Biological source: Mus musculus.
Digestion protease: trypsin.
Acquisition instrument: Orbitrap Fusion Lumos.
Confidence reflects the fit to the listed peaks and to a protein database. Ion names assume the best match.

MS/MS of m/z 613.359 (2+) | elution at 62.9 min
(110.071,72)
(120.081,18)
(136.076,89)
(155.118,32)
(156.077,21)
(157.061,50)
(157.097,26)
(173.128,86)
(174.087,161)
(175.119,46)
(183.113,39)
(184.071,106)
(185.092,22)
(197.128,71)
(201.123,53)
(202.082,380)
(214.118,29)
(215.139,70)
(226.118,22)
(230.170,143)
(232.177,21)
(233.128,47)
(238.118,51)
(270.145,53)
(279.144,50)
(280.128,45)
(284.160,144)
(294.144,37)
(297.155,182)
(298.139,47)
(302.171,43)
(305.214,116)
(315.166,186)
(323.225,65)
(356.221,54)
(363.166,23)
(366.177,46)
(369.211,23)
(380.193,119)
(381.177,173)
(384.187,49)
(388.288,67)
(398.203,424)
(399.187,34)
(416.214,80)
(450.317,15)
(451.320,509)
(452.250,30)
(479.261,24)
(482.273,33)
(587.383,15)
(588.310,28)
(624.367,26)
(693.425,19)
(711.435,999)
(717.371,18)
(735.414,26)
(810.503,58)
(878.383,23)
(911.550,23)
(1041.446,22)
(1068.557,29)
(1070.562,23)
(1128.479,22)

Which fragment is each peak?
451.320 -> y1 +K(tmtpro), 711.435 -> y3 +PY, 810.503 -> y4 +V, 911.550 -> y5 +T, 202.082 -> b2 +NS, 315.166 -> b3 +I, 416.214 -> b4 +T, 693.425 -> y3-H2O, 184.071 -> b2-H2O, 297.155 -> b3-H2O, 298.139 -> b3-NH3, 398.203 -> b4-H2O, 399.187 -> b4-NH3, 174.087 -> a2, 173.128 -> internal SI-CO, 183.113 -> internal SI-H2O, 197.128 -> internal VP, 201.123 -> internal SI, 215.139 -> internal IT, 284.160 -> internal SIT-H2O, 302.171 -> internal SIT, 136.076 -> imm(Y), 305.214 -> whole tag

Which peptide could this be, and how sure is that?
#1 NSITVPYK(tmtpro)	0.99

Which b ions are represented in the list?
b2, b3 and b4.

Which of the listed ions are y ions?
y1, y3, y4 and y5.

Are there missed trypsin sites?
None present.